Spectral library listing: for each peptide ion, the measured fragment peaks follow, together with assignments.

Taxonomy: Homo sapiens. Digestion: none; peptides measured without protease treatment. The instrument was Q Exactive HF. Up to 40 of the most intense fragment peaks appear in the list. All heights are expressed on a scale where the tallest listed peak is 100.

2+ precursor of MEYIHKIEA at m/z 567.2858
84.045 11 "E-H2O immonium"
84.082 32 "K-NH3 immonium"
86.097 56 "L/I immonium"
102.056 9 "E immonium"
104.053 46 "M immonium"
110.072 17 "H immonium"
120.081 10
129.103 63
136.076 43 "Y immonium"
201.087 48 "y2-H2O+"
208.657 56
208.669 17
233.095 60 "a2+"
244.713 9
249.160 14
249.283 9
251.151 15 "int. IH"
256.177 14
261.091 100 "b2+"
266.162 43 "int. HK"
292.602 9
310.233 9
406.403 11
415.786 10
417.531 10
420.994 10
424.154 18 "b3+"
437.246 15 "y7++"
460.277 13 "y4+"
491.757 12
493.266 11
518.818 76
542.301 13
597.334 62 "y5+"
649.378 15
725.629 12
732.665 16
749.432 17
777.434 24
873.484 15 "y7+"
Posterior probability: 98%

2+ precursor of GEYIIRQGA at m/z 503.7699
70.066 17
72.082 5
84.045 3 "E-H2O immonium"
84.082 5
86.097 22 "L/I immonium"
90.056 5 "y1+"
101.071 3 "Q immonium"
102.056 5 "E immonium"
110.072 5
116.071 18
129.103 9
132.102 3
136.076 78 "Y immonium"
141.066 12
147.076 4 "y2+"
159.077 25 "a2+"
159.113 5
187.072 24 "b2+"
187.108 7
189.087 3
209.001 6
217.082 3
243.134 3
249.160 26 "int. YI-CO"
257.125 4 "y3-H2O+"
261.145 3
277.156 6 "int. YI"
296.151 7
324.147 10
350.135 28 "b3+"
414.210 4 "y4-NH3+"
431.237 32 "y4+"
433.219 4
476.261 8
527.291 4 "y5-NH3+"
544.322 100 "y5+"
599.117 4
657.406 61 "y6+"
820.470 47 "y7+"
1006.582 9
Posterior probability: 99%

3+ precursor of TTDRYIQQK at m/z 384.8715
84.045 52 "Q-NH3 immonium"
84.082 49 "K-NH3 immonium"
86.097 53 "L/I immonium"
101.072 28 "Q immonium"
129.103 59 "y1-H2O+"
130.087 37 "y1-NH3+"
136.076 22 "Y immonium"
147.113 22 "y1+"
157.097 12
162.092 19
173.092 10
175.108 16 "a2+"
182.081 12
184.074 16
206.085 15
224.095 17
240.135 13
257.161 11 "y2-H2O+"
258.145 25 "y2-NH3+"
329.691 10
368.192 9
482.273 14
548.283 10 "int. DRYI"
608.315 9
621.336 28
649.331 17
656.348 11
658.316 38
676.342 17
768.411 42
769.424 9
777.391 34
804.399 9
835.479 14 "y6+"
905.445 11
933.481 11 "y7-NH3+"
950.506 73 "y7+"
1034.526 21 "y8-NH3+"
1051.554 100 "y8+"
1090.563 22
Posterior probability: 98%